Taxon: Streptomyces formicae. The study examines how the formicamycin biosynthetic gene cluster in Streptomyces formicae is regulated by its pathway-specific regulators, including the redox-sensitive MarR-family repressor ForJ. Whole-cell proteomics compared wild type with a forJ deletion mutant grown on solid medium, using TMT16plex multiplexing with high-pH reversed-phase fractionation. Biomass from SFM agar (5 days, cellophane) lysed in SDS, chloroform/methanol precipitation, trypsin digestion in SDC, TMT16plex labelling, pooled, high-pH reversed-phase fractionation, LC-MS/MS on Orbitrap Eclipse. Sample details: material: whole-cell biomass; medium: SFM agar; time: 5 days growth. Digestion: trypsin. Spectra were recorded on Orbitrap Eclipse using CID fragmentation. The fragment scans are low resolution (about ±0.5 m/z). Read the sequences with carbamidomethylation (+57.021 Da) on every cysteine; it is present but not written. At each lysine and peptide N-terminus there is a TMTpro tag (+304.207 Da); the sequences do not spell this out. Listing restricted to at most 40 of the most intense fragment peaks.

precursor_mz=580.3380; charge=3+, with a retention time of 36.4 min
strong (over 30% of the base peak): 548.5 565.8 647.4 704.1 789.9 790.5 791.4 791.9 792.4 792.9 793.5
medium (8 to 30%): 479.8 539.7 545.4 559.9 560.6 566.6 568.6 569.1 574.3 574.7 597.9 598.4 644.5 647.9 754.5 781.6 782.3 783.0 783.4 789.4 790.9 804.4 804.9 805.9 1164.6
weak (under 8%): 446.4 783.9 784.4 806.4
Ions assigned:
| m/z | ion |
|---|---|
| 446.4 | y4 |
| 479.8 | b6++ |
| 545.4 | y5 |
| 548.5 | b7++ |
| 574.7 | precursor-H2O+++ |
| 597.9 | b8++ |
| 644.5 | y6 or a3 |
| 647.4 | b9++ |
| 704.1 | b10++ |
| 754.5 | b11++ |
| 781.6 | y7 |
| 783.0 | b12++ |
| 1164.6 | y11 |
Putative peptide: NRPGTQHVVITGR - 99%
Monoisotopic mass: 1737.9923 Da
Mass error: -0.1 ppm
Share of listed intensity explained: 23%
Bonds covered: 8 of 12
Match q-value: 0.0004
Protein match: Cob(I)alamin adenosyltransferase (KY5_1770, A0A291Q5H5)
Species: Streptomyces formicae
Order not fixed by the main ion series: N1-R2, P3-Q6